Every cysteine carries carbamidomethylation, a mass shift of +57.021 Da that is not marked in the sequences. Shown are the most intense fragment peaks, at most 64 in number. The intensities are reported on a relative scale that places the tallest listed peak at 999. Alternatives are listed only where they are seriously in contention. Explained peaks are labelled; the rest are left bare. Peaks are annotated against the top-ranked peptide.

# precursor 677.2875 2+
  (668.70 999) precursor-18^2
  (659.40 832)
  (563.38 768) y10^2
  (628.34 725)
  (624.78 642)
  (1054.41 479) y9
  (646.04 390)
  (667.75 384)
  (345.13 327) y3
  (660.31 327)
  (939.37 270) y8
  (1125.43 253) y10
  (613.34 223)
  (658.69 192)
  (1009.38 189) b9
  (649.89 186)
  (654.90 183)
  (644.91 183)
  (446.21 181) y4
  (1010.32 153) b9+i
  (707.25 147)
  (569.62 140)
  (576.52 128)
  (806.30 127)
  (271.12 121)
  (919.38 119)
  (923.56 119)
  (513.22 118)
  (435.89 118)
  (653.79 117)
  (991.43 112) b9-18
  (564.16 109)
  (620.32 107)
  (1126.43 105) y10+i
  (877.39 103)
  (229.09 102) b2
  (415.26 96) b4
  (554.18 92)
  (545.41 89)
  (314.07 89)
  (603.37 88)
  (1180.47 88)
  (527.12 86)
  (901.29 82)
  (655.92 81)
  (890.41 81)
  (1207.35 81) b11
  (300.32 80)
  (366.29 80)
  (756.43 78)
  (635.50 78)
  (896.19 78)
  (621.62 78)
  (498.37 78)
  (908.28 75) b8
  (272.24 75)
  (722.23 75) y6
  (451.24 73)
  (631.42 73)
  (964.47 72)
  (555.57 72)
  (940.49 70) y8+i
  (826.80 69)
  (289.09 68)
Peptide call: DIADGCM[Oxidation]ETPTK, 99%
Mods: oxidation on M7; Calculated monoisotopic mass: 1352.5588 Da; Precursor error: +1.2 ppm; Explained intensity: 36%; From protein: AHNAK nucleoprotein 2 (Ahnak2, A0A7N9VR94); Protein positions: 213-224; Residues the ladder does not order: D1-I2, G5-C6, M7-E8, P10-T11

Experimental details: Sample source (organism): Mus musculus. Conditions of this sample: material: aortic arch; genotype: Ldlr knockout; medium: high-fat diet; time: 15 weeks of treatment; treatment: control antisense oligonucleotide (ASO-CT). Peptides were produced with trypsin as the protease. Spectra from Orbitrap Fusion Lumos, fragmentation method CID. The fragment scans are low resolution (about ±0.5 m/z).